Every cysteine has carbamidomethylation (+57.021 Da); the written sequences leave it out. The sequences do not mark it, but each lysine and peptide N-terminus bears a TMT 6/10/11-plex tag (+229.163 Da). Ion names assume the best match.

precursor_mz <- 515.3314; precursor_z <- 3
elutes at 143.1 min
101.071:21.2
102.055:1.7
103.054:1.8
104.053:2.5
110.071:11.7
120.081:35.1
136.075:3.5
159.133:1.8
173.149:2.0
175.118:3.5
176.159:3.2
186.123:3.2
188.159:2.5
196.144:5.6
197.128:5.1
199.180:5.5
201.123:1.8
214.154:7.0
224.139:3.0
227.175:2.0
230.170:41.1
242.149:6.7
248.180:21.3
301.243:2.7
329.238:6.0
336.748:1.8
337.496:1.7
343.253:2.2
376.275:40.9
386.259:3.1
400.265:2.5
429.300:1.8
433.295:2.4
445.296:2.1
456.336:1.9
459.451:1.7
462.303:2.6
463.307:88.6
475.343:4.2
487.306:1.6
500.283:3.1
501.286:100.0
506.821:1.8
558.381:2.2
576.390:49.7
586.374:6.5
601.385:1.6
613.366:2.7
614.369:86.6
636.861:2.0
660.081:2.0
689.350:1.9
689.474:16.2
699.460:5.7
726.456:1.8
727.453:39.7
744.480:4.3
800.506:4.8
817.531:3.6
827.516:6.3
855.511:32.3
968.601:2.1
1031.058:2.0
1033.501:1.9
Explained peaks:
376.275: y1
463.307: y2
576.390: y3
689.474: y4
817.531: y5
329.238: b1
386.259: b2
501.286: b3
614.369: b4
727.453: b5
855.511: b6
968.601: b7
445.296: y2-18
558.381: y3-18
800.506: y5-17
400.265: y5-18^2+
301.243: a1
586.374: a4
699.460: a5
827.516: a6
199.180: int. II-28
201.123: int. IS
214.154: int. IQ-28
227.175: int. II
242.149: int. IQ
101.071: Imm-Q
230.170: whole tag
Match: VGDIIQIISK, 99%
Modified residues: only the fixed ones; Chemical formula: C65[13C]8H128N14[15N]2O19; Monoisotopic mass: 1542.9751 Da; Precursor mass error: -1.7 ppm; Explained intensity: 79%; Protein: Peripheral plasma membrane protein CASK (Cask, O70589); Position in protein: 642-651; Observed mass: 1542.972 Da; Order not fixed by the main ion series: none

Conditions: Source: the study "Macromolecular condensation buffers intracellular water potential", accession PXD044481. Sample source (organism): Mus musculus. Primary mouse lung fibroblasts were adapted for two weeks to different temperatures and medium osmolarities to study proteome and phosphoproteome adaptation to changes in water potential. Ten samples (five conditions in duplicate) were TMT-labelled, pooled and fractionated. Recorded for this sample: material: primary lung fibroblasts; tmt channels: control, hypoosmotic, hyperosmotic, low temperature, high temperature (duplicates) mixed in one run. Protease used: trypsin. The instrument was Q Exactive, and the fragmentation method was HCD.